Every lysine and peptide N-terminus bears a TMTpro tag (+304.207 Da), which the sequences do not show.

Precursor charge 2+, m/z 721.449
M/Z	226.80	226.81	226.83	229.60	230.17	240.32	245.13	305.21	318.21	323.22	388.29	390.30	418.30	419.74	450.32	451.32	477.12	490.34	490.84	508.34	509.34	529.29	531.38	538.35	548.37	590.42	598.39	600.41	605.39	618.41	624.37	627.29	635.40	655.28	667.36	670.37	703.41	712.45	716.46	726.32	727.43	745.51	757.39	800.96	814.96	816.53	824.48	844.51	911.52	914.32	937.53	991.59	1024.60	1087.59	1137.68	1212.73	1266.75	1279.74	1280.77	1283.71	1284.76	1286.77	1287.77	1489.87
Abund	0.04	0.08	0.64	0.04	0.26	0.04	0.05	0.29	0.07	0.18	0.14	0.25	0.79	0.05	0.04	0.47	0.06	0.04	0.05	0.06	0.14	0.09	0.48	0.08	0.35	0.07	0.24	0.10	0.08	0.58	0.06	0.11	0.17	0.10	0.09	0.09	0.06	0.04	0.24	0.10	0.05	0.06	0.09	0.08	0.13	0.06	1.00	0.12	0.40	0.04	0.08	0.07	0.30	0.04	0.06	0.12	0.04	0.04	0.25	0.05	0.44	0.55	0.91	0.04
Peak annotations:
451.32	y1 +K
598.39	y2 +F
727.43	y3 +E
824.48	y4 +P
911.52	y5 +S
1024.60	y6 +L
418.30	b1 +L
531.38	b2 +L
618.41	b3 +S
844.51	b5 +PE
991.59	b6 +F
600.41	b3-H2O
390.30	a1
590.42	a3
712.45	precursor-H2O++
305.21	intact tag
Top candidate: LLSPEFK
Confidence: high, 99%
Alternative assignments: none in contention
Chemical formula: C56[13C]14H114N10[15N]4O17
Share of listed intensity explained: 44%
Backbone bonds with an ion: 6 of 6
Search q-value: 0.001
Precursor neutral mass: 1440.883 Da
Order taken from the database: none

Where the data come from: Proteins were proteolysed with trypsin. For these measurements the instrument was Orbitrap Fusion Lumos.